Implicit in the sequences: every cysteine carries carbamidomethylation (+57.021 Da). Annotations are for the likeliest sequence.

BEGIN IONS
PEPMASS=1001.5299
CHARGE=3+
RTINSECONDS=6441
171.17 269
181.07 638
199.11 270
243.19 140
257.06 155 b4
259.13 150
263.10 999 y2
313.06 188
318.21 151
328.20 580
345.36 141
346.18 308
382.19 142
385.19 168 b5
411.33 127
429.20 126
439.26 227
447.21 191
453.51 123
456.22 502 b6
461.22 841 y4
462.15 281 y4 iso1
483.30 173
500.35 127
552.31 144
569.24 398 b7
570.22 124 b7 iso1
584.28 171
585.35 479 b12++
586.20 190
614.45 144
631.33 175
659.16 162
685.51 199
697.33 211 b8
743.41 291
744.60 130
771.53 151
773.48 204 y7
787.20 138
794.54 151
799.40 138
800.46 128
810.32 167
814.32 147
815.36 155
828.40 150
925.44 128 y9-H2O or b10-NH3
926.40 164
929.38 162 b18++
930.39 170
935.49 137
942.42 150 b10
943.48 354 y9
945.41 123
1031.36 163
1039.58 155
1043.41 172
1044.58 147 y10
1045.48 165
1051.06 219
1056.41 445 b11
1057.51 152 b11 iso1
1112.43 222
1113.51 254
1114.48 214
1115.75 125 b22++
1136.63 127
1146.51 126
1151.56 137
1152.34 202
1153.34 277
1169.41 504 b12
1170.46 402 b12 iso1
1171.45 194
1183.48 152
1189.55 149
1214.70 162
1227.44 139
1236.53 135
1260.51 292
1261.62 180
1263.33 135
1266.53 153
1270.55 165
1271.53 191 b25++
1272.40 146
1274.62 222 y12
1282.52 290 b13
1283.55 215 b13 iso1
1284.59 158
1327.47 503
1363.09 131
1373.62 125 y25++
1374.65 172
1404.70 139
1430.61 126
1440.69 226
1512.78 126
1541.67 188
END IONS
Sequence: GAAGQAIQNMNIIFGLEETTGLKLAPTFP
Chance of being right: 0.99
Molecular formula: C135H216N34O41S
Monoisotopic mass: 3001.5583 Da
Precursor mass error: +3.2 ppm
Bonds covered: 16 of 28
Neutral mass: 3001.568 Da

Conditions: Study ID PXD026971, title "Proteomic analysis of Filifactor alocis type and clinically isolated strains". Organism(s): Filifactor alocis. The sample: material: cells; medium: fastidious anaerobe agar; time: 3 days; extract: tryptic digest (PreOmics iST). Protease used: trypsin. Which instrument and fragmentation? Orbitrap Fusion and HCD. Low-resolution MS/MS; allow 0.5 m/z on fragment masses.